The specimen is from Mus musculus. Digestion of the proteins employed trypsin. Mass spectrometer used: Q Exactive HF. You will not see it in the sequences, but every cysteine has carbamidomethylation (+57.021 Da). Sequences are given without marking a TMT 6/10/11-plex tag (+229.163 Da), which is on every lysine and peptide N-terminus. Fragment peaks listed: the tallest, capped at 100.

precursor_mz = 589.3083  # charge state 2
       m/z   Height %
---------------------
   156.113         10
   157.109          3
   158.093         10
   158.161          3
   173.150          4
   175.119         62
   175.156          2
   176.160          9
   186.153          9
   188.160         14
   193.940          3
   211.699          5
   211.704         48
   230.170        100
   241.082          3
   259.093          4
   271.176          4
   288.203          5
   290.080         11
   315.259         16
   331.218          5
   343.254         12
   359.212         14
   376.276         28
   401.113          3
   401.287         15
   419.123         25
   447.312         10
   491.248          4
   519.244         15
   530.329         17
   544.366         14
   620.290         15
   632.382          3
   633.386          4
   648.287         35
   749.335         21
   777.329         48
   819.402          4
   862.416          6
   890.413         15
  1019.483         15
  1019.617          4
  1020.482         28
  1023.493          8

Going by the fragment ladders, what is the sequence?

The neutral mass is 1176.602 Da for the 2+ precursor at m/z 589.3083.

Start at 19.018 (water plus a proton) and follow the y series from the C-terminus:
y1 175.119: +156.101 = R
y2 288.203: +113.084 = L/I
y3 401.287: +113.084 = L/I
y4 530.329: +129.042 = E
y6 819.402: +289.073 = a gap consistent with C(+57.02) + E
From the last y ion to the intact peptide (MH+): 358.21 = E with the terminal +229.16

b ladder from the N-terminus, baseline proton = 1.007:
b1 359.212: +358.205 = E with the terminal +229.16
b2 519.244: +160.032 = C(+57.02)
b3 648.287: +129.043 = E
b4 777.329: +129.042 = E
b5 890.413: +113.084 = L/I
Delta mass, final b ion to full peptide (MH+ minus water): 269.19 = a gap consistent with L/I + R

The peptide comes out as ECEEIIR, calculated mass 1176.601 Da. Caveat: nothing in these steps tells L from I.

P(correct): 99%
Annotated peaks:
| m/z | ion |
|---|---|
| 230.170 | whole tag |
| 175.119 | y1 |
| 777.329 | b4 |
| 648.287 | b3 |
| 419.123 | CEE internal |
| 749.335 | a4 |
| 530.329 | y4 |
| 620.290 | a3 |
| 519.244 | b2 |
| 890.413 | b5 |
| 401.287 | y3 |
| 359.212 | b1 |
| 158.093 | y1-17 |
| 862.416 | a5 |
| 331.218 | a1 |
| 288.203 | y2 |
| 819.402 | y6 |
| 271.176 | y2-17 |
| 491.248 | a2 |
| 401.113 | CEE-18 internal |
| 157.109 | y1-18 |